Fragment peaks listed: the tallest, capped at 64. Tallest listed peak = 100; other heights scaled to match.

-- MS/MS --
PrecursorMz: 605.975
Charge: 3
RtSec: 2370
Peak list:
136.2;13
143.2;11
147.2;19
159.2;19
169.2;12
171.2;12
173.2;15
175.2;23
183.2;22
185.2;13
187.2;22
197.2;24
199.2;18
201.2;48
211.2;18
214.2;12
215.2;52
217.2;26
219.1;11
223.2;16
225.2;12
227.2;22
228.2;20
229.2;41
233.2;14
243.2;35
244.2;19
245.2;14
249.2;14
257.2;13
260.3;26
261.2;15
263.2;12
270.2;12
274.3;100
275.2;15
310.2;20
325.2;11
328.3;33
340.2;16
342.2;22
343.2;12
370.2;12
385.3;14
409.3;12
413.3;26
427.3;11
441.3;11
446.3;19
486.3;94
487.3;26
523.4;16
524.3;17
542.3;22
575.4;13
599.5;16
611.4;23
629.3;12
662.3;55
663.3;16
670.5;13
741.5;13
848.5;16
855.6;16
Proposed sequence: EVVVPPFAESVSEGDVR (0.99)
Theoretical neutral mass: 1814.9050 Da | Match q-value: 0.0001 | Protein's organism: Apis mellifera | Stretches of unproven order: E1-V2, P6-E9, S10-V11, G14-D15
Ion assignments: 175.2 y1, 274.3 y2, 446.3 y4, 575.4 y5, 662.3 y6, 848.5 y8, 229.2 b2, 328.3 b3, 427.3 b4, 524.3 b5, 211.2 b2-H2O, 409.3 b4-H2O, 201.2 a2, 663.3 y6 M+1

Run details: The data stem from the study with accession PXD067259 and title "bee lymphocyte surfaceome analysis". Sample organism: Apis mellifera. The sample: material: hemocytes; extract: cell-surface tryptic shaving peptides. Digestion enzyme: trypsin. MS instrument: Orbitrap Exploris 240 | fragmentation: HCD. MS2 resolution: low (0.5 m/z tolerance).